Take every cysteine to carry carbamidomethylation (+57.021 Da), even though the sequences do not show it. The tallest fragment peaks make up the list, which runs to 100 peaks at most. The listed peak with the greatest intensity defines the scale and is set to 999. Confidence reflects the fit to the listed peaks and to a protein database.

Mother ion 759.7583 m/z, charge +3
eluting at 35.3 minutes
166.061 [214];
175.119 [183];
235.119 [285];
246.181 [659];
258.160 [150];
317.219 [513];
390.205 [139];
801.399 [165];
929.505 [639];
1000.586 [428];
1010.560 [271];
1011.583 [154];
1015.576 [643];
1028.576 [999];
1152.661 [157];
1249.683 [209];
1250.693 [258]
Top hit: EVRDTSLKVPHGEQGTIIAVK (prob. 0.90)
Modifications: none | Calculated monoisotopic mass: 2276.2488 Da | Precursor mass error: +1.9 ppm | Intensity explained: 74% | Cleavages seen: 5 of 20 | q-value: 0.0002 | Measured neutral mass: 2276.253 Da | Order not shown by the fragments: E1-K8, P10-H11, G12-I18, V20-K21
Peaks accounted for:
m/z 235.119: int(PH)
m/z 246.181: y2
m/z 317.219: y3
m/z 929.505: b8
m/z 1010.560: b9-H2O
m/z 1015.576: y10
m/z 1028.576: b9
m/z 1249.683: y12
m/z 1250.693: y12 M+1

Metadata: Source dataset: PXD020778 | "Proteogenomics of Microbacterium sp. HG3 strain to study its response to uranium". Organism of origin: Microbacterium sp. Experimental condition: strain: HG3. Proteins were subjected to digestion with trypsin. The spectra were recorded on Q Exactive HF.